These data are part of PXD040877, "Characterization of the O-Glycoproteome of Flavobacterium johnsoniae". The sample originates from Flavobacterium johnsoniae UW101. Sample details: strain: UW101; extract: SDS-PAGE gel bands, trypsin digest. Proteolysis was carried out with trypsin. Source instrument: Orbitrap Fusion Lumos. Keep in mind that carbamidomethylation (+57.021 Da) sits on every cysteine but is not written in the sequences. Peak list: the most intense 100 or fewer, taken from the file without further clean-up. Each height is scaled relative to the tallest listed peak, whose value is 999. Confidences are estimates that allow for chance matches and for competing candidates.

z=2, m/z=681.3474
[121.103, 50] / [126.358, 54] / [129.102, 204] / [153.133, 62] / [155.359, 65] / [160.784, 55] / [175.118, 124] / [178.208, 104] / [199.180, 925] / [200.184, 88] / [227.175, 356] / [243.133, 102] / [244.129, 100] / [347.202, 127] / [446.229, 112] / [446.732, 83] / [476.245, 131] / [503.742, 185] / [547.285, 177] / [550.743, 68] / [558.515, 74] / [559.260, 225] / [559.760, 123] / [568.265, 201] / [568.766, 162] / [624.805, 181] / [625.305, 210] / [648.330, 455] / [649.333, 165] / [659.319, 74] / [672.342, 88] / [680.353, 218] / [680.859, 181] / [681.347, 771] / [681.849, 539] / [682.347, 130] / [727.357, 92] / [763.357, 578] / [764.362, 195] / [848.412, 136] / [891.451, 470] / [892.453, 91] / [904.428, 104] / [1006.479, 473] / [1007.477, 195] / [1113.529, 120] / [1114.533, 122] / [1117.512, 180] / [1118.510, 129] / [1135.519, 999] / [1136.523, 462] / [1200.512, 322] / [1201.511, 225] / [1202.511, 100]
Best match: LIEDKDTAETAR, secure, 99%
Modifications: none | Theoretical neutral mass: 1360.6834 Da | Matched intensity: 80% | Bond coverage: 10 of 11 | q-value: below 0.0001 | Protein: prephenate dehydratase (Fjoh_0517, A5FML6) | Precursor neutral mass: 1360.680 Da
Fragment annotation: y1 175.12, a2 199.18, a2 iso1 200.18, b2 227.18, int IE 243.13, int DK 244.13, y3 347.20, y8²⁺ 446.23, y8²⁺ iso1 446.73, y4 476.25, y9²⁺ 503.74, y5 547.29, y10-H2O²⁺ 559.26, y10-H2O²⁺ iso1 559.76, y10²⁺ 568.27, y10²⁺ iso1 568.77, y11²⁺ 624.81, y11²⁺ iso1 625.31, y6 648.33, y6 iso1 649.33, parent-H2O²⁺ 672.34, parent²⁺ 681.35, parent²⁺ iso1 681.85, parent²⁺ iso2 682.35, y7 763.36, y7 iso1 764.36, y8 891.45, y8 iso1 892.45, y9 1006.48, y9 iso1 1007.48, y10-H2O 1117.51, y10-H2O iso1 1118.51, y10 1135.52, y10 iso1 1136.52